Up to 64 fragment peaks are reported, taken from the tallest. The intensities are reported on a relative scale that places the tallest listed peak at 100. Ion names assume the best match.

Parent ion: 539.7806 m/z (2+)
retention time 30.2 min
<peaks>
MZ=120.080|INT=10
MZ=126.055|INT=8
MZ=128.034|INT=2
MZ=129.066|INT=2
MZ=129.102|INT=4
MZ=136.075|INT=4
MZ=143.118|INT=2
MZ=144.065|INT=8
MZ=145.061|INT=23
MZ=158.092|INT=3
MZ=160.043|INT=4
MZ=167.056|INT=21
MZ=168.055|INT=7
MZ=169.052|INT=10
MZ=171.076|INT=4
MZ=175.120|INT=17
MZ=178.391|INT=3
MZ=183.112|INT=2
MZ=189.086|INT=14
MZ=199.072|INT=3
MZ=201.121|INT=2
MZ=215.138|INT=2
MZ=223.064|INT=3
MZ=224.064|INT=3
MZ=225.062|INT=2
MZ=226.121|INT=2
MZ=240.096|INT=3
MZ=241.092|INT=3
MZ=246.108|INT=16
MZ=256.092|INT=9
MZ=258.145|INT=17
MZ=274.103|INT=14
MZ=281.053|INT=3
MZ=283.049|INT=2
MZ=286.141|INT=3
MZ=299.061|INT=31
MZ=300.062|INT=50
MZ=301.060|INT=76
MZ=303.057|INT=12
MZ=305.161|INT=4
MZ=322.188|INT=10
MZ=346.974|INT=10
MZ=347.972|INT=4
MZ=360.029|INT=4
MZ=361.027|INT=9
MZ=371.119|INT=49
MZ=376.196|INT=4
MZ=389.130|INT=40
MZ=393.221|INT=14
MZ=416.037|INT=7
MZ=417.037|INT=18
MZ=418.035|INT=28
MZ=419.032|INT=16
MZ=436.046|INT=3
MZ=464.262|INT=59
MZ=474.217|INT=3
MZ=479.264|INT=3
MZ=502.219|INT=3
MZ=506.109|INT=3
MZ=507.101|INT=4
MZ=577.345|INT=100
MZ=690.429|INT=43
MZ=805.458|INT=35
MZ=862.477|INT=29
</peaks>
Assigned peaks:
m/z 175.120: y1+ +R
m/z 322.188: y2+ +F
m/z 393.221: y3+ +A
m/z 464.262: y4+ +A
m/z 577.345: y5+ +L
m/z 690.429: y6+ +I
m/z 805.458: y7+ +D
m/z 274.103: b2+ +(cam)-DT
m/z 389.130: b3+ +D
m/z 502.219: b4+ +I
m/z 158.092: y1-NH3+
m/z 305.161: y2-NH3+
m/z 376.196: y3-NH3+
m/z 256.092: b2-H2O+
m/z 371.119: b3-H2O+
m/z 145.061: a1+
m/z 246.108: a2+
m/z 474.217: a4+
m/z 120.080: F immonium
Likeliest peptide: (cam)-DTDILAAFR
Confidence in the match: 35%
Lower-ranked matches: D(cam)TDILAAFR [35%]
Measured neutral mass: 1077.547 Da

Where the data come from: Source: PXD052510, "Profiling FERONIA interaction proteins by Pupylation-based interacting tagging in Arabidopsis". In terms of species, the sample is from Arabidopsis thaliana. Sample conditions: strain: Col-0; extract: anti-FLAG immunoprecipitation of pupylated proteins. Enzyme used for proteolysis: trypsin. Peptides were fragmented with HCD and the spectra were recorded on Orbitrap Fusion Lumos.